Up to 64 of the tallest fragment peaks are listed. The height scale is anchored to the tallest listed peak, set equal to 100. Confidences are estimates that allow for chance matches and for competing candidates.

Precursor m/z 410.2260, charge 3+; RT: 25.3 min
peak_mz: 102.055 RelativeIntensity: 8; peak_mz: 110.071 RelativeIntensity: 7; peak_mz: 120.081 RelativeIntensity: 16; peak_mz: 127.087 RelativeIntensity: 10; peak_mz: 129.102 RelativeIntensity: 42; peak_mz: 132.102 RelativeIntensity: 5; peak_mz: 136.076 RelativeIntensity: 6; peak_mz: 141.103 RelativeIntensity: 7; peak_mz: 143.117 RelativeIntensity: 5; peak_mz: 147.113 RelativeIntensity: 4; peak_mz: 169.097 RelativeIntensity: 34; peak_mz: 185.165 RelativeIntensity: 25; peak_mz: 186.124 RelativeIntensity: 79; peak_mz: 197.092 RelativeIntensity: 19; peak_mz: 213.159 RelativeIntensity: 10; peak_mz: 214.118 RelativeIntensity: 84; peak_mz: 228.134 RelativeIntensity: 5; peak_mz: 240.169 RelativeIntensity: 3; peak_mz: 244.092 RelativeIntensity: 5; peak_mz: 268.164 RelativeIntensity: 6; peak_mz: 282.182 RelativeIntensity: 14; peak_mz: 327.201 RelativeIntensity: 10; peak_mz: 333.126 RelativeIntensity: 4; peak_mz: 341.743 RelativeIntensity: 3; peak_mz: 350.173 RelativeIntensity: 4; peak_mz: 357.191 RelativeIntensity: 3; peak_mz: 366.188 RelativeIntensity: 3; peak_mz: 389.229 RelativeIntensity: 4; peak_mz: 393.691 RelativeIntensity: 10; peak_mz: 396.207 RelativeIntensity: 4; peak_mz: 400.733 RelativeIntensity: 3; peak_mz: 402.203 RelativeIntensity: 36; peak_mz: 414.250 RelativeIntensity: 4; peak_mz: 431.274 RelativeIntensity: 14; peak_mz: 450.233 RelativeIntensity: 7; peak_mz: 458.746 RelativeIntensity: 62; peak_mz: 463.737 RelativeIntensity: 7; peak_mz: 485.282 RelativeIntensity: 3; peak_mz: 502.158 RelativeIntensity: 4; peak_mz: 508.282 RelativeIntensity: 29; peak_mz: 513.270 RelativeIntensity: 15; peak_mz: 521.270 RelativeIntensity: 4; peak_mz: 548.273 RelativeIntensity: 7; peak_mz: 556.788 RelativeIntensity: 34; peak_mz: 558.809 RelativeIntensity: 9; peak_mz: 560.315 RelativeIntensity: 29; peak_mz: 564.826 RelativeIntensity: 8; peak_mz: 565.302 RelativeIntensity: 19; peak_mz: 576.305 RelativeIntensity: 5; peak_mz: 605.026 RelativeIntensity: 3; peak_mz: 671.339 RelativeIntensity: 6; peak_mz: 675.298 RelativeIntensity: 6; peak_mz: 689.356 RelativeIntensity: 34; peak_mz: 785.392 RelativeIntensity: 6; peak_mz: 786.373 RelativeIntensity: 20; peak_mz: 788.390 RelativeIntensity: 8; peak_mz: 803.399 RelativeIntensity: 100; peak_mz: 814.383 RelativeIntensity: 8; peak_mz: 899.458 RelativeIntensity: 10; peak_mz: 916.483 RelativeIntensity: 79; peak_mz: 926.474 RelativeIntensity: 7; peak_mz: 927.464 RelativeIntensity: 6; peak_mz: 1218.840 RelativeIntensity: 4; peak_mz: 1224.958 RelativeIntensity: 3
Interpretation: VNVLNEEQRK
ID confidence: 99%
Other candidates: nothing close
Modifications: none
Matched intensity: 76%
Protein: Catalase (CAT, P04040)
Species: Homo sapiens
Precursor neutral mass: 1227.656 Da
Fragment assignments:
peak_mz: 102.055 RelativeIntensity: 8 label: immonium E; peak_mz: 110.071 RelativeIntensity: 7 label: unknown; peak_mz: 120.081 RelativeIntensity: 16 label: unknown; peak_mz: 127.087 RelativeIntensity: 10 label: unknown; peak_mz: 129.102 RelativeIntensity: 42 label: y1-H2O; peak_mz: 132.102 RelativeIntensity: 5 label: unknown; peak_mz: 136.076 RelativeIntensity: 6 label: unknown; peak_mz: 141.103 RelativeIntensity: 7 label: unknown; peak_mz: 143.117 RelativeIntensity: 5 label: unknown; peak_mz: 147.113 RelativeIntensity: 4 label: y1; peak_mz: 169.097 RelativeIntensity: 34 label: unknown; peak_mz: 185.165 RelativeIntensity: 25 label: internal-VL-CO; peak_mz: 186.124 RelativeIntensity: 79 label: a2; peak_mz: 197.092 RelativeIntensity: 19 label: b2-NH3; peak_mz: 213.159 RelativeIntensity: 10 label: internal-VL; peak_mz: 214.118 RelativeIntensity: 84 label: b2; peak_mz: 228.134 RelativeIntensity: 5 label: internal-LN; peak_mz: 240.169 RelativeIntensity: 3 label: unknown; peak_mz: 244.092 RelativeIntensity: 5 label: internal-NE; peak_mz: 268.164 RelativeIntensity: 6 label: unknown; peak_mz: 282.182 RelativeIntensity: 14 label: unknown; peak_mz: 327.201 RelativeIntensity: 10 label: internal-NVL; peak_mz: 333.126 RelativeIntensity: 4 label: unknown; peak_mz: 341.743 RelativeIntensity: 3 label: unknown; peak_mz: 350.173 RelativeIntensity: 4 label: unknown; peak_mz: 357.191 RelativeIntensity: 3 label: unknown; peak_mz: 366.188 RelativeIntensity: 3 label: unknown; peak_mz: 389.229 RelativeIntensity: 4 label: unknown; peak_mz: 393.691 RelativeIntensity: 10 label: y6-NH3++; peak_mz: 396.207 RelativeIntensity: 4 label: unknown; peak_mz: 400.733 RelativeIntensity: 3 label: unknown; peak_mz: 402.203 RelativeIntensity: 36 label: y6++; peak_mz: 414.250 RelativeIntensity: 4 label: y3-NH3; peak_mz: 431.274 RelativeIntensity: 14 label: y3; peak_mz: 450.233 RelativeIntensity: 7 label: y7-NH3++; peak_mz: 458.746 RelativeIntensity: 62 label: y7++; peak_mz: 463.737 RelativeIntensity: 7 label: unknown; peak_mz: 485.282 RelativeIntensity: 3 label: unknown; peak_mz: 502.158 RelativeIntensity: 4 label: unknown; peak_mz: 508.282 RelativeIntensity: 29 label: y8++; peak_mz: 513.270 RelativeIntensity: 15 label: unknown; peak_mz: 521.270 RelativeIntensity: 4 label: unknown; peak_mz: 548.273 RelativeIntensity: 7 label: unknown; peak_mz: 556.788 RelativeIntensity: 34 label: y9-NH3++; peak_mz: 558.809 RelativeIntensity: 9 label: unknown; peak_mz: 560.315 RelativeIntensity: 29 label: y4; peak_mz: 564.826 RelativeIntensity: 8 label: unknown; peak_mz: 565.302 RelativeIntensity: 19 label: y9++; peak_mz: 576.305 RelativeIntensity: 5 label: unknown; peak_mz: 605.026 RelativeIntensity: 3 label: unknown; peak_mz: 671.339 RelativeIntensity: 6 label: unknown; peak_mz: 675.298 RelativeIntensity: 6 label: unknown; peak_mz: 689.356 RelativeIntensity: 34 label: y5; peak_mz: 785.392 RelativeIntensity: 6 label: y6-H2O; peak_mz: 786.373 RelativeIntensity: 20 label: y6-NH3; peak_mz: 788.390 RelativeIntensity: 8 label: unknown; peak_mz: 803.399 RelativeIntensity: 100 label: y6; peak_mz: 814.383 RelativeIntensity: 8 label: unknown; peak_mz: 899.458 RelativeIntensity: 10 label: y7-NH3; peak_mz: 916.483 RelativeIntensity: 79 label: y7; peak_mz: 926.474 RelativeIntensity: 7 label: unknown; peak_mz: 927.464 RelativeIntensity: 6 label: unknown; peak_mz: 1218.840 RelativeIntensity: 4 label: unknown; peak_mz: 1224.958 RelativeIntensity: 3 label: unknown

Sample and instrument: The sample analysed here came from Homo sapiens. The technique used to fragment the peptides was HCD.